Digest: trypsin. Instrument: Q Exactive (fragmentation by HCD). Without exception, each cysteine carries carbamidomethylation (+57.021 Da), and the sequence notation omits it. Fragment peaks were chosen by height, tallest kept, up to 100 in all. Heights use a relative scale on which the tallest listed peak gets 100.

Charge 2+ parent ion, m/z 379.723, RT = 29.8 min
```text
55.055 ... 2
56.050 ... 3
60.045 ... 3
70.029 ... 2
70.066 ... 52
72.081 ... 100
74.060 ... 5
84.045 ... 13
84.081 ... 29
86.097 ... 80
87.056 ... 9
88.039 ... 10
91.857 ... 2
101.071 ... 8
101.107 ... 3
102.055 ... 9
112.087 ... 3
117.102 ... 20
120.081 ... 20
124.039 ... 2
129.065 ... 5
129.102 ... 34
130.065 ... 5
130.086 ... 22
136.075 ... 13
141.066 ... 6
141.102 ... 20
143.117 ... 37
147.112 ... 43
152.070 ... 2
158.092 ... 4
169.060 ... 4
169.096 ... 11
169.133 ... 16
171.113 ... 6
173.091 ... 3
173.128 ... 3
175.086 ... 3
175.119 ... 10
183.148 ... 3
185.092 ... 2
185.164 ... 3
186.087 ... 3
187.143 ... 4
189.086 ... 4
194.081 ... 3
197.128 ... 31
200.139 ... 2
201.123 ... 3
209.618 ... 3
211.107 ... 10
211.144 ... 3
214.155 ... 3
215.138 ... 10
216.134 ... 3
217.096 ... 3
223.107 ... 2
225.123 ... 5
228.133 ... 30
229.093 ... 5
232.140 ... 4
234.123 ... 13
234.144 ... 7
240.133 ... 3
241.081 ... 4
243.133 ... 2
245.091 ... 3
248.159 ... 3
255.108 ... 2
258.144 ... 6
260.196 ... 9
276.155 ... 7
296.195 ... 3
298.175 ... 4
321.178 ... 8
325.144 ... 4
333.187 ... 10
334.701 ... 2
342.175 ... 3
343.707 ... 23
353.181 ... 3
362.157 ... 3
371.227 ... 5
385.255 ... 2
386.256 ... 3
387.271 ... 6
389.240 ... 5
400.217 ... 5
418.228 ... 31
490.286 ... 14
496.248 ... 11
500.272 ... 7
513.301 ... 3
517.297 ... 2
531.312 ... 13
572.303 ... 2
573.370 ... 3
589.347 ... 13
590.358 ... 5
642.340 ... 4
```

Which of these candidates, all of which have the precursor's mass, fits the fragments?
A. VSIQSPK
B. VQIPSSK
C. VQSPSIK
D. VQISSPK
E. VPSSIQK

VQIPSSK, choice B.

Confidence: 0.98
Peak assignments:
| m/z | ion |
|---|---|
| 147.112 | y1 |
| 234.144 | y2 |
| 321.178 | y3 |
| 418.228 | y4 |
| 209.618 | y4^2+ |
| 531.312 | y5 |
| 228.133 | b2 |
| 129.102 | y1-H2O |
| 130.086 | y1-NH3 |
| 216.134 | y2-H2O |
| 400.217 | y4-H2O |
| 513.301 | y5-H2O |
| 642.340 | y6-NH3 |
| 211.107 | b2-NH3 |
| 200.139 | a2 |
| 183.148 | internal IP-CO |
| 185.092 | internal PS |
| 211.144 | internal IP |
| 298.175 | internal IPS |
| 60.045 | Imm-S |
| 70.066 | Imm-P |
| 72.081 | Imm-V |
| 84.045 | Imm-Q-NH3 |
| 84.081 | Imm-K-NH3 |
| 86.097 | Imm-L/I |
| 101.071 | Imm-Q |
| 101.107 | Imm-K |